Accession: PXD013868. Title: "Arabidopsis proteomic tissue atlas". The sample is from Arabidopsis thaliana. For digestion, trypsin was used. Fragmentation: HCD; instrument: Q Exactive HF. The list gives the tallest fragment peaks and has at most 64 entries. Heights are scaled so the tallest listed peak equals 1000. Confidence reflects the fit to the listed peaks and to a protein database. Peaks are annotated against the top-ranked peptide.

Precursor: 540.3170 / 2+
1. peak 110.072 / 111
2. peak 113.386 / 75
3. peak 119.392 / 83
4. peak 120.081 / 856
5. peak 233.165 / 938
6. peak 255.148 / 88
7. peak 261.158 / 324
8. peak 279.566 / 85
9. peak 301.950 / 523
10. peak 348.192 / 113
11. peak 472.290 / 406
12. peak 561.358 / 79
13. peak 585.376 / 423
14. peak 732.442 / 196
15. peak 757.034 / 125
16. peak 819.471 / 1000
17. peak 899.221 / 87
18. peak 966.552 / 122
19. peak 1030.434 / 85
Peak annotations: 472.290 y4; 585.376 y5 +L; 732.442 y6 +F; 819.471 y7 +S; 966.552 y8 +F; 261.158 b2 +LF; 348.192 b3 +S; 255.148 y2-17; 233.165 a2; 120.081 immonium F
First choice: LFSFLSLPR
Assignment confidence: confident
Mods: none | Elemental formula: C53H82N12O12 | Calculated mass: 1078.6175 Da | Precursor mass error: +1.8 ppm | Matched intensity: 78% | Bond coverage: 5 of 8 | Observed mass: 1078.619 Da